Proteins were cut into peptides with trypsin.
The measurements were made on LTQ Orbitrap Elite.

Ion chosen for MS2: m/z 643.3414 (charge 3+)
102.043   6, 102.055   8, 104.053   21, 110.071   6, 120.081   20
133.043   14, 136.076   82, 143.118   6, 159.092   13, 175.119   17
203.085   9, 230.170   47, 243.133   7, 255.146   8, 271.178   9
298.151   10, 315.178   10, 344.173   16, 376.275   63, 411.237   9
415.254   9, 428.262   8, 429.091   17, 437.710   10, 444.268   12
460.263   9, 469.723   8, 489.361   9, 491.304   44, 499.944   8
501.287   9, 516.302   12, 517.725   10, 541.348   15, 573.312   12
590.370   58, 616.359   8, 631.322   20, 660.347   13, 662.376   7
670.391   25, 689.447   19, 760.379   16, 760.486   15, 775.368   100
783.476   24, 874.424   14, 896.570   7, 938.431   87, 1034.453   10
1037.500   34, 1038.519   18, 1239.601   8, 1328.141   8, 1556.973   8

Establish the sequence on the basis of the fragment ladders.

The neutral mass of the precursor (m/z 643.3414, 3+) is 1927.002 Da.

y series (read from the C-terminus; start 19.018, water plus a proton):
y1 376.275: +357.257 = K(+229.16)
y2 491.304: +115.029 = D
y3 590.370: +99.066 = V
y4 689.447: +99.077 = V
y5 760.486: +71.039 = A
End of the y ladder to MH+: 1167.52 = an unresolved gap

b series, read from the N-terminus, starting from a proton (1.007):
b2 460.263: +459.256 = a gap consistent with E + T, or M + V, after taking off the terminal +229.16
b4 660.347: +200.084 = a gap consistent with A + E
b5 775.368: +115.021 = D
b6 938.431: +163.063 = Y
b7 1037.500: +99.069 = V

From b 1037.500, y 760.486 and the neutral mass: 131.03 = M

Result: [459.256 Da][200.084 Da]DYVMAVVDK[TMT6plex], incomplete where a mass is shown.

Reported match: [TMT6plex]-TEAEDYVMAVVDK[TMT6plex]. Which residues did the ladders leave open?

459.256 Da is [TMT6plex]-TE, whose residues add up to 459.253.
200.084 Da is AE, whose residues add up to 200.080.
Whole peptide: calculated 1927.001 Da, measured 1927.002.

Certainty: 0.99
Interpreted peaks:
mz,ion
102.055,imm E
104.053,imm M
136.076,imm Y
203.085,int(MA)
230.170,cleaved tag
376.275,y1
460.263,b2
491.304,y2
590.370,y3
660.347,b4
689.447,y4
760.486,y5
775.368,b5
938.431,b6
1037.500,b7
1239.601,b9